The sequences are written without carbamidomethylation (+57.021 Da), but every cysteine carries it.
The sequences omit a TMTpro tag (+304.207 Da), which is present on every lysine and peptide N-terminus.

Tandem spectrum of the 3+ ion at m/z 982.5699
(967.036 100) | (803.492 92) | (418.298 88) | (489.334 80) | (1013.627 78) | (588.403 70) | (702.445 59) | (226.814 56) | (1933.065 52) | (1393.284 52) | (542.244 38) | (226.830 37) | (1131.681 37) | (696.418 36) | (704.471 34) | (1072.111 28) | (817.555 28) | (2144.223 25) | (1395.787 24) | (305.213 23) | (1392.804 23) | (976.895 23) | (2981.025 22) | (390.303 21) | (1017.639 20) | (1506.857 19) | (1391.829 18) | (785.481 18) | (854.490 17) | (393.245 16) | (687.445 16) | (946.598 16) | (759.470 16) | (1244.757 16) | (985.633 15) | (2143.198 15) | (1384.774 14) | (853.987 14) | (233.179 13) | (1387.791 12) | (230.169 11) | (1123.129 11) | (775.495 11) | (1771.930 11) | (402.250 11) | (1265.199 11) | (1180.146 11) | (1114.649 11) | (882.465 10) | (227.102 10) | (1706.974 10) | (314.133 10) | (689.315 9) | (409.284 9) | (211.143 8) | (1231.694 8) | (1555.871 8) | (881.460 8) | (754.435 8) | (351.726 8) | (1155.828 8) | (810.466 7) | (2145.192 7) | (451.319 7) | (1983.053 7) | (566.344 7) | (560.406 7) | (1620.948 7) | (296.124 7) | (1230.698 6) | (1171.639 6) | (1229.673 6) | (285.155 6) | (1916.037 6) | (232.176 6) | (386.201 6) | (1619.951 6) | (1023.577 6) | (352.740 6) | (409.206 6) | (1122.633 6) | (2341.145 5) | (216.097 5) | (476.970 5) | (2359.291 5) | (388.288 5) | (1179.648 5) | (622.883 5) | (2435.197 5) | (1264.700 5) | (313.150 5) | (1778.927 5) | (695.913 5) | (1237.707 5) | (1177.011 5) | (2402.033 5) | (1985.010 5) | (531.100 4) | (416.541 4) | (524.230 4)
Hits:
1. LAVNTPIPESLDFLNAELPKR (confidence 99%)
Modified residues: only the fixed ones
Elemental formula: C122[13C]14H223N29[15N]4O38
Error: -0.1 ppm
Protein match: Metallopeptidase (Bd3547, Q6MHJ4)
Species: Bdellovibrio bacteriovorus
Precursor neutral mass: 2944.688 Da
Order not fixed by the main ion series: P8-E9, P19-R21
Ion assignments:
211.143,int PI
216.097,int NT
227.102,int PE
285.155,int AVN
296.124,int PES-H2O
305.213,tag ion
313.150,int NTP
314.133,int PES
352.740,y(3)++
386.201,int AVNT
390.303,a(1)+
409.284,y(4)++
418.298,b(1)+
489.334,b(2)+
542.244,int PESLD
560.406,a(3)+
566.344,y(7)++
588.403,b(3)+
622.883,y(8)++
687.445,y(3)-NH3+
689.315,int PESLDF
696.418,y(9)++
702.445,b(4)+
704.471,y(3)+
775.495,a(5)+
785.481,b(5)-H2O+
803.492,b(5)+
810.466,y(11)++
817.555,y(4)+
853.987,y(12)++
854.490,y(12)++ 13C
946.598,y(5)+
967.036,y(14)++
976.895,parent-NH3+++
985.633,a(7)+
1013.627,b(7)+
1017.639,y(6)+
1023.577,y(15)++
1072.111,y(16)++
1114.649,y(7)-NH3+
1122.633,y(17)++
1123.129,y(17)++ 13C
1131.681,y(7)+
1179.648,y(18)++
1180.146,y(18)++ 13C
1244.757,y(8)+
1264.700,y(20)++
1265.199,y(20)++ 13C
1391.829,y(9)+
1506.857,y(10)+
1619.951,y(11)+
1620.948,y(11)+ 13C
1706.974,y(12)+
1916.037,y(14)-NH3+
1933.065,y(14)+
1983.053,b(16)-NH3+
2143.198,y(16)+

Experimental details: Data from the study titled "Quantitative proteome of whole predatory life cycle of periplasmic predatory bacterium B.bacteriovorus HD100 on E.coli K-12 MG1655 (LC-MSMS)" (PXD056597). In terms of species, the sample is from Bdellovibrio bacteriovorus HD100. Conditions of this sample: strain: HD100 and K-12 MG1655; material: cell pellet; genotype: wild type; medium: Ca/HEPES buffer. Enzyme: trypsin. Spectrometer: Orbitrap Fusion Lumos.